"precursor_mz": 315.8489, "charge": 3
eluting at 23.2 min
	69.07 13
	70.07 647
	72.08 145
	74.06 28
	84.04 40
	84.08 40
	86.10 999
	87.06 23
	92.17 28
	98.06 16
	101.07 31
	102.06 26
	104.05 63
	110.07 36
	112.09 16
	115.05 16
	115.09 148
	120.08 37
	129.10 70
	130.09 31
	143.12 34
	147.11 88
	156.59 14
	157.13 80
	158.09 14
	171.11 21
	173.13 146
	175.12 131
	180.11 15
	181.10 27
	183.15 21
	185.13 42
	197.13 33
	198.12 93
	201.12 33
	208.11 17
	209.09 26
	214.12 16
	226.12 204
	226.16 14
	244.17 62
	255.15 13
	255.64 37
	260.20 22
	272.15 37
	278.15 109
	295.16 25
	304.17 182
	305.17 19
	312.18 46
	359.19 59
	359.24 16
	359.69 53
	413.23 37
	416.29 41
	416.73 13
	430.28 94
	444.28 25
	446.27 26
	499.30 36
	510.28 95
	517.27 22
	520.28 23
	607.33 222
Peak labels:
| m/z | ion |
|---|---|
| 175.12 | y1 |
| 312.18 | y2 |
| 156.59 | y2 2+ |
| 413.23 | y3 |
| 510.28 | y4 |
| 255.64 | y4 2+ |
| 607.33 | y5 |
| 304.17 | y5 2+ |
| 416.73 | y7 2+ |
| 278.15 | y7 3+ |
| 158.09 | y1-NH3 |
| 295.16 | y5-H2O 2+ |
| 359.19 | y6-H2O 2+ |
| 359.69 | y6-NH3 2+ |
| 183.15 | a2 |
| 198.12 | PQ-CO internal |
| 226.12 | PQ internal |
| 70.07 | imm. P |
| 74.06 | imm. T |
| 84.04 | imm. Q-NH3 |
| 86.10 | imm. L/I |
| 101.07 | imm. Q |
| 110.07 | imm. H |
| 112.09 | imm. R-NH3 |
Best hit: LPQPPTHR
Estimated confidence: confident
Mods: none; Error: +6.0 ppm; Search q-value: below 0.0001; Source protein: Cytoplasmic dynein 1 heavy chain 1 (Dync1h1, Q9JHU4); Location: 3131-3138; Protein's organism: Mus musculus; Measured neutral mass: 944.525 Da; Residues whose order the peaks leave open: P2-Q3

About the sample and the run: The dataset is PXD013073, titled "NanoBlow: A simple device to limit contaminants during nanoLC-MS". Sample origin: Mus musculus. Whole mouse brain lysed in SDC, reduced/alkylated, trypsin digested, HLB-SPE cleanup; Easy-nLC 1000 with 7 cm C18-AQ column, 12 or 120 min gradients, Q Exactive positive mode, top-15 DDA HCD. Recorded for this sample: material: brain tryptic digest; dose: 100 ng peptide injected. The protein sample was treated with trypsin for digestion. Note that the data were acquired on Q Exactive with HCD fragmentation.